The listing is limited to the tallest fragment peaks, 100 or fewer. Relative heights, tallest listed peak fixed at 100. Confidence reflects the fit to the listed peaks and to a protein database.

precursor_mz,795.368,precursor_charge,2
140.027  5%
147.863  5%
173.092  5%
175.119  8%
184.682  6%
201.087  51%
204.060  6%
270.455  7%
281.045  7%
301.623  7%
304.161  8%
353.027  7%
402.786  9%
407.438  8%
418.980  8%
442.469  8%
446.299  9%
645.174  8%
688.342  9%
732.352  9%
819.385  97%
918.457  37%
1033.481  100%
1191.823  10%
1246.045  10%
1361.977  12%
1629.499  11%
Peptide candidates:
1. AELNEDVSADLEER | 99%
Modifications: none
Chemical formula: C64H104N18O29
Calculated mass: 1588.7217 Da
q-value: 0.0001
Species: Mus musculus
Precursor neutral mass: 1588.721 Da
Order not fixed by the main ion series: A1-E2, L3-E5, A9-E12
Ion assignments: y(1) (175.119) | y(2) (304.161) | y(6) (732.352) | y(7) (819.385) | y(8) (918.457) | y(9) (1033.481) | b(2) (201.087) | a(2) (173.092)

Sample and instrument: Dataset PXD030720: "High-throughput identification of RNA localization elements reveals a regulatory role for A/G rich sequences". Organism: Mus musculus. Desthiobiotinylated in vitro transcribed RNA probes on streptavidin beads incubated with differentiated CAD or N2a cell lysate; eluates TCA-precipitated, microwave-assisted trypsin digestion; nanoAcquity UPLC with Q Exactive, HCD; MaxQuant label-free. Experimental condition: material: RNA pull-down eluate from differentiated neuronal cell lysate; extract: desthiobiotinylated RNA affinity purification. Enzymatic digestion was performed using trypsin. The mass spectrometer was Q Exactive HF. Multiply charged fragments may be listed at their singly charged m/z, since the data were charge-deconvoluted.